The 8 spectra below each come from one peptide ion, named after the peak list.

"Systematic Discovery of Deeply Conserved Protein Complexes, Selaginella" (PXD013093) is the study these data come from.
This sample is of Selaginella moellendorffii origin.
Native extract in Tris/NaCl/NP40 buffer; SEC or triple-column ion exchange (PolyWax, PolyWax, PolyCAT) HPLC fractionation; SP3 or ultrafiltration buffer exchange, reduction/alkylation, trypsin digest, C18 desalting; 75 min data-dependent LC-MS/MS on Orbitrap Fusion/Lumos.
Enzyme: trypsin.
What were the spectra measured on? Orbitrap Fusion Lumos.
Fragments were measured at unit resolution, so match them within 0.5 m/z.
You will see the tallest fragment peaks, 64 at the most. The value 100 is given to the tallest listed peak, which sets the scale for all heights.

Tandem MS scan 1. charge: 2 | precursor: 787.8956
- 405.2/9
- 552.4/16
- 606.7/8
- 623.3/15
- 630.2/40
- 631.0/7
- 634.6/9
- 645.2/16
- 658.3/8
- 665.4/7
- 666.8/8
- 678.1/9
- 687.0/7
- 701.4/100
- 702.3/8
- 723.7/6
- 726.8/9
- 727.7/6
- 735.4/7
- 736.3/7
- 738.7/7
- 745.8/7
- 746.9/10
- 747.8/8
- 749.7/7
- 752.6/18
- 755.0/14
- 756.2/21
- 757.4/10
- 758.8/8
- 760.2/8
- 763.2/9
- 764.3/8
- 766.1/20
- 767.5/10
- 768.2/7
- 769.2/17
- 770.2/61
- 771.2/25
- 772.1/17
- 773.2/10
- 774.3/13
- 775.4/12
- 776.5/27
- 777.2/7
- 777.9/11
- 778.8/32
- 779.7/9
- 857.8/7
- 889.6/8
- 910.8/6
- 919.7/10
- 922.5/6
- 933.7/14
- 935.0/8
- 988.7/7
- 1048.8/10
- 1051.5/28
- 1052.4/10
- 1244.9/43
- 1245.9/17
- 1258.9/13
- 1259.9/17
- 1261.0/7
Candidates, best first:
* TTQPVDGELLM(ox)QAR | high, 90%
Monoisotopic mass: 1573.7770 Da
Observed mass: 1573.777 Da
Stretches of unproven order: P4-V5, G7-L9, L10-R14
Matched peaks: {"634.6": "y5", "687.0": "y12++", "778.8": "prec-H2O++", "933.7": "y8", "1048.8": "y9", "1244.9": "y11", "1245.9": "y11 13C"}

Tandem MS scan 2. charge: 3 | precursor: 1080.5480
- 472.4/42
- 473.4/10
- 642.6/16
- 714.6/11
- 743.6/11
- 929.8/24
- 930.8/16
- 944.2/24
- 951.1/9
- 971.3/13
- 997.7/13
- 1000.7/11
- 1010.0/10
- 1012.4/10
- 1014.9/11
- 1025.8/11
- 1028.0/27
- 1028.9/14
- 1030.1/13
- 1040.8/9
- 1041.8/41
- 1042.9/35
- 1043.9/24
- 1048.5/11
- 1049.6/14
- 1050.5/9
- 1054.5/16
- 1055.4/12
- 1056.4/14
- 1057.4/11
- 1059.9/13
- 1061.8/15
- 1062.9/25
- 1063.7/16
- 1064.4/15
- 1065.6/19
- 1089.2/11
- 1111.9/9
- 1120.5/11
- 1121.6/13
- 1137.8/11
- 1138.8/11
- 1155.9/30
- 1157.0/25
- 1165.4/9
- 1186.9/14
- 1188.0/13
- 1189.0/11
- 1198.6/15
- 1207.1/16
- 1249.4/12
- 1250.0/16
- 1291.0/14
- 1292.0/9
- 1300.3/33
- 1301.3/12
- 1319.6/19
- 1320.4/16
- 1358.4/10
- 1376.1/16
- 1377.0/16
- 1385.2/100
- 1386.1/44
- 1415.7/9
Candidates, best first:
* AETEAGETGPLVTEADIQQIVSAWTGIPVEK | high, 90%
Monoisotopic mass: 3238.6245 Da
Observed mass: 3238.622 Da
Stretches of unproven order: A1-V12, T13-Q18, V21-S22, G26-I27, P28-K31
Matched peaks: {"472.4": "y4", "473.4": "y4 13C", "642.6": "y6", "714.6": "y13++", "743.6": "y7", "929.8": "y8", "930.8": "y8 13C", "971.3": "b19++", "1000.7": "y9", "1028.0": "b20++", "1111.9": "b22-H2O++", "1137.8": "b12-H2O", "1155.9": "b12", "1157.0": "b12 13C", "1186.9": "y11", "1188.0": "y11 13C", "1249.4": "b24++", "1291.0": "b25-H2O++", "1319.6": "b26-H2O++", "1376.1": "b27-H2O++"}

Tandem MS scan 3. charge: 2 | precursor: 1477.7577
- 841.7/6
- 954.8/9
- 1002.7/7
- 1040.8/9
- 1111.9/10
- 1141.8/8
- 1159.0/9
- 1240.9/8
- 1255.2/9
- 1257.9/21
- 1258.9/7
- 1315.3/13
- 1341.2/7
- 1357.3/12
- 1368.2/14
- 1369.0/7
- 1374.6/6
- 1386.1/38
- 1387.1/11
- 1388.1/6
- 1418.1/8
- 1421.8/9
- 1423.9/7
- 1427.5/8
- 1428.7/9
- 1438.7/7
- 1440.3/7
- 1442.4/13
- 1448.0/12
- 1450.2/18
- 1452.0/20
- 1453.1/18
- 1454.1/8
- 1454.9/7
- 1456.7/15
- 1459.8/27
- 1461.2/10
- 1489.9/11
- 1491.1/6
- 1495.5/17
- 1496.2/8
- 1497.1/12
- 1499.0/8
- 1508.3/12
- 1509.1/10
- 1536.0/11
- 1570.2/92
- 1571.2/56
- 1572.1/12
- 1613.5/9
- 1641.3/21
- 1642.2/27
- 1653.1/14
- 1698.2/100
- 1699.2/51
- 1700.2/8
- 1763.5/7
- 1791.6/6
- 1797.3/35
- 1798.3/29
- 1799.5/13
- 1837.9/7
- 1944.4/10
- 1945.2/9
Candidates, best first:
* AEVGNEAAVLGFVGAPFTLASYIIEGGSSK | high, 90%
Monoisotopic mass: 2953.5073 Da
Observed mass: 2953.501 Da
Stretches of unproven order: A1-V9, P16-L19, S21-K30
Matched peaks: {"841.7": "b9", "954.8": "b10", "1040.8": "y10", "1111.9": "y11", "1141.8": "b12-NH3", "1159.0": "b12", "1240.9": "b13-NH3", "1257.9": "b13", "1258.9": "b13 13C", "1386.1": "b15", "1387.1": "b15 13C", "1570.2": "y15", "1571.2": "y15 13C", "1641.3": "y16", "1642.2": "y16 13C", "1698.2": "y17", "1699.2": "y17 13C", "1797.3": "y18", "1798.3": "y18 13C", "1944.4": "y19", "1945.2": "y19 13C"}

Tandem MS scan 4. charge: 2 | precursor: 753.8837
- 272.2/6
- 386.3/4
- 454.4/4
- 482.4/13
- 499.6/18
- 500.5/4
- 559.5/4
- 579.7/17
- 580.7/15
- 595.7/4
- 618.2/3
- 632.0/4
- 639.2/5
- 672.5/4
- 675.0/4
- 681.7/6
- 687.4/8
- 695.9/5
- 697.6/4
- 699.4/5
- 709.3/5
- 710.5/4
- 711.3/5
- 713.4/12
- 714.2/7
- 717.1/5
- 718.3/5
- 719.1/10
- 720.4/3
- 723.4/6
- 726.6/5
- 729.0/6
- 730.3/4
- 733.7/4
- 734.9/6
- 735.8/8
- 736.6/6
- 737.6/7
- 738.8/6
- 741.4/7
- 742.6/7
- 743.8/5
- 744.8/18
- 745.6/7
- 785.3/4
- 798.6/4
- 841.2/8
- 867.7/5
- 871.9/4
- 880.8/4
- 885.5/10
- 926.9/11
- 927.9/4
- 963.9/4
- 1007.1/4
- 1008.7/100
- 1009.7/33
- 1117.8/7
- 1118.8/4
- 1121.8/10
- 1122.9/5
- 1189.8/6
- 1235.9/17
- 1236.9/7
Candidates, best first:
* SALNIPLTM(ox)YDPR | very high, 99%
Monoisotopic mass: 1505.7548 Da
Observed mass: 1505.753 Da
Stretches of unproven order: S1-L3, P6-L7, M9-R13
Matched peaks: {"482.4": "b5-NH3", "499.6": "b5", "500.5": "b5 13C", "681.7": "a7", "697.6": "y5", "744.8": "prec-H2O++", "798.6": "y6", "1008.7": "y8", "1009.7": "y8 13C", "1121.8": "y9", "1122.9": "y9 13C", "1235.9": "y10", "1236.9": "y10 13C"}

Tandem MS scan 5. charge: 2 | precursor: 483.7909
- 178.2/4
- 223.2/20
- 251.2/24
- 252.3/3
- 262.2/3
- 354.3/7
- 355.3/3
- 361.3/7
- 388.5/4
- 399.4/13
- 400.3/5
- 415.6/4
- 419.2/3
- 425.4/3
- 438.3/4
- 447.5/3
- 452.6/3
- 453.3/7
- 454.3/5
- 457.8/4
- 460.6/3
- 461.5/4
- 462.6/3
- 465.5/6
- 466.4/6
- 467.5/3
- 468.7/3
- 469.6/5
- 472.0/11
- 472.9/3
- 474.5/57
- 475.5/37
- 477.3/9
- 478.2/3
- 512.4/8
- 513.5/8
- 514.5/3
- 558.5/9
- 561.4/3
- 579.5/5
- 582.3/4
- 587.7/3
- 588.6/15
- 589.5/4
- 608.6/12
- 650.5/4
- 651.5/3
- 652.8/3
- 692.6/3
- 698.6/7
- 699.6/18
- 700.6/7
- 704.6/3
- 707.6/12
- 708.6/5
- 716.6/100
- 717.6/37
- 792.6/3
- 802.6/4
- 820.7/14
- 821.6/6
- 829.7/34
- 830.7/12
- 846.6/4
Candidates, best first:
* HIQSIAGIK | very high, 99%
Monoisotopic mass: 965.5658 Da
Observed mass: 965.567 Da
Stretches of unproven order: none
Matched peaks: {"223.2": "a2", "251.2": "b2", "361.3": "b3-H2O", "388.5": "y4", "466.4": "b4", "474.5": "prec-H2O++", "561.4": "b5-H2O", "579.5": "b5", "588.6": "y6", "589.5": "y6 13C", "650.5": "b6", "698.6": "y7-H2O", "699.6": "y7-NH3", "700.6": "y7-NH3 13C", "707.6": "b7", "708.6": "b7 13C", "716.6": "y7", "717.6": "y7 13C", "792.6": "a8", "802.6": "b8-H2O", "820.7": "b8", "821.6": "b8 13C", "829.7": "y8", "830.7": "y8 13C"}

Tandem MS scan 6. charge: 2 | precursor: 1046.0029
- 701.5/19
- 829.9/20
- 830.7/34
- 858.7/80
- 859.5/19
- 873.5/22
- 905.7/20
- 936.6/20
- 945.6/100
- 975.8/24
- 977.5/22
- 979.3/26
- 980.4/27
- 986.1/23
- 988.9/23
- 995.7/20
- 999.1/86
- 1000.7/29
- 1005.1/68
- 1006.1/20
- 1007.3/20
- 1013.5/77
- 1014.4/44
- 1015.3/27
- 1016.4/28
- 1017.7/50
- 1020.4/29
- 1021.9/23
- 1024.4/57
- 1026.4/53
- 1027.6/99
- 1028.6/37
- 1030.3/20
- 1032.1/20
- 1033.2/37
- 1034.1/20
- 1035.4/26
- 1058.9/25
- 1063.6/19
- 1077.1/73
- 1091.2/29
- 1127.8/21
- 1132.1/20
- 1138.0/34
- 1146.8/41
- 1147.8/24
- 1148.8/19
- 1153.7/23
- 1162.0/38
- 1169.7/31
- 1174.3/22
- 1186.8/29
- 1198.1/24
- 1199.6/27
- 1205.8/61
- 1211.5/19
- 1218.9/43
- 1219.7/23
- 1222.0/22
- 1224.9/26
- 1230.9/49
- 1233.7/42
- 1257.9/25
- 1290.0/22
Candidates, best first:
* AEEAYAQAAQLSPADETIGR | high, 90%
Monoisotopic mass: 2089.9916 Da
Observed mass: 2089.991 Da
Stretches of unproven order: A1-A8, P13-R20
Matched peaks: {"858.7": "y8", "859.5": "y8 13C", "905.7": "b9", "945.6": "y9", "1058.9": "y10", "1146.8": "b11", "1147.8": "b11 13C", "1186.8": "y11", "1233.7": "b12", "1257.9": "y12"}

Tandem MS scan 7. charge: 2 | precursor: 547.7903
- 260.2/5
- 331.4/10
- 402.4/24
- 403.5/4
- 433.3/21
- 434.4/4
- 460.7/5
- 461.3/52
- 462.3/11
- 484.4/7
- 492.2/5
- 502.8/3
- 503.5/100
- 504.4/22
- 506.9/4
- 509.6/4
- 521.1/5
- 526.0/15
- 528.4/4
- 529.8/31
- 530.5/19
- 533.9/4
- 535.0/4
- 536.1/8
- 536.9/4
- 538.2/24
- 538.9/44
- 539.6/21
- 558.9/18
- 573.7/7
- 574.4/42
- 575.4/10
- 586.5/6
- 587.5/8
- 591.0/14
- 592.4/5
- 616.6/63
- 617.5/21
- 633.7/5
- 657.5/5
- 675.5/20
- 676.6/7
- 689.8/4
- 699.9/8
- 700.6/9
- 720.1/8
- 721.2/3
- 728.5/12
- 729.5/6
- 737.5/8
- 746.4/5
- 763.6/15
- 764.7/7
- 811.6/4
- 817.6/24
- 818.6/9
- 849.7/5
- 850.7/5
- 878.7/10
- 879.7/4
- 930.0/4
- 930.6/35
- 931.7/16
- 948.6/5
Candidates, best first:
* ESDFLTAAIK | very high, 99%
Monoisotopic mass: 1093.5655 Da
Observed mass: 1093.566 Da
Stretches of unproven order: E1-S2, I9-K10
Matched peaks: {"260.2": "y2", "331.4": "y3", "402.4": "y4", "403.5": "y4 13C", "461.3": "b4-H2O", "462.3": "b4-H2O 13C", "503.5": "y5", "504.4": "y5 13C", "538.9": "prec-H2O++", "574.4": "b5-H2O", "575.4": "b5-H2O 13C", "592.4": "b5", "616.6": "y6", "617.5": "y6 13C", "675.5": "b6-H2O", "676.6": "b6-H2O 13C", "746.4": "b7-H2O", "763.6": "y7", "764.7": "y7 13C", "817.6": "b8-H2O", "818.6": "b8-H2O 13C", "878.7": "y8", "879.7": "y8 13C", "930.6": "b9-H2O", "931.7": "b9-H2O 13C"}

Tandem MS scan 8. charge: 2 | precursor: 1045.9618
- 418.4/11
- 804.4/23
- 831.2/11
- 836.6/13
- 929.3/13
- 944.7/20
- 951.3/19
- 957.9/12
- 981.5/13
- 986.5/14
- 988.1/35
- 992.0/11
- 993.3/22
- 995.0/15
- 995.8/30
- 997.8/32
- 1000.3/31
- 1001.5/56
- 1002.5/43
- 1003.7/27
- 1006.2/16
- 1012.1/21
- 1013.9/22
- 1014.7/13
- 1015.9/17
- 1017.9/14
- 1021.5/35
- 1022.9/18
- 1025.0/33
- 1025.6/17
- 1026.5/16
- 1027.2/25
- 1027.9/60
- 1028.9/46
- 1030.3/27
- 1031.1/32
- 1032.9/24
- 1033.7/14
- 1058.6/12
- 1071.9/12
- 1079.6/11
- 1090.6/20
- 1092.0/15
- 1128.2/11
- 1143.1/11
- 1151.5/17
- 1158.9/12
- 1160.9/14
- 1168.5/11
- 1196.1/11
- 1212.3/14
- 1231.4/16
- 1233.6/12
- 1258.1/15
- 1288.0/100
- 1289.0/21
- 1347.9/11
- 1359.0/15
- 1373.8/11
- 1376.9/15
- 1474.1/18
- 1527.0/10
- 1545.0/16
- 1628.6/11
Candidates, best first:
* (ac)-M(ox)EVEADAPVQESSESEAPK | high, 90%
Monoisotopic mass: 2089.8998 Da
Observed mass: 2089.909 Da
Stretches of unproven order: M1-V3, A5-D6, P8-V9, Q10-K19
Matched peaks: {"418.4": "b3", "804.4": "b7", "1000.3": "b9", "1288.0": "y12", "1289.0": "y12 13C", "1359.0": "y13", "1545.0": "y15"}